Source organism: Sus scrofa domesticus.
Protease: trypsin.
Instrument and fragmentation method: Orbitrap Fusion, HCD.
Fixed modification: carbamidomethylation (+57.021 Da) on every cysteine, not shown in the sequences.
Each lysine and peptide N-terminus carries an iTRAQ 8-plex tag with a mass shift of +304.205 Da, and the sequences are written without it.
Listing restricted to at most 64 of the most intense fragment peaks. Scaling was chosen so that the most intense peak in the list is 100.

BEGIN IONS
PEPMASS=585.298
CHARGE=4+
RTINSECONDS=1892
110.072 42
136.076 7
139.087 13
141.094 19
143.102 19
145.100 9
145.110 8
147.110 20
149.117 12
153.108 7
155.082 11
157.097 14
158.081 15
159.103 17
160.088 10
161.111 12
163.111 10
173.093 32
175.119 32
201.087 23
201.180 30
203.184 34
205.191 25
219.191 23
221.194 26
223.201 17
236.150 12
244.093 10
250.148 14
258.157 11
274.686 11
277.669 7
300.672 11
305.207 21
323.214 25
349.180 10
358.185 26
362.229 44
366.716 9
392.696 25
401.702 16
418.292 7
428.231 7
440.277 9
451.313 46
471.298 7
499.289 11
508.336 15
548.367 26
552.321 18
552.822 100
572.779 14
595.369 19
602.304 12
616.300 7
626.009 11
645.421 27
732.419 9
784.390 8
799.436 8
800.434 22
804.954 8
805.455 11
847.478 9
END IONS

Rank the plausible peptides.
GHTDSVQDISFDHSGK - confident, 99%

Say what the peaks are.
imm H (110.072) | b2²⁺ (250.148) | b3²⁺ (300.672) | b4-H2O²⁺ (349.180) | b4²⁺ (358.185) | b1 (362.229) | y4²⁺ (366.716) | b5-H2O²⁺ (392.696) | b5²⁺ (401.702) | y1 (451.313) | a2 (471.298) | b2 (499.289) | y2 (508.336) | b8²⁺ (572.779) | y3 (595.369) | y4 (732.419) | b5-H2O (784.390)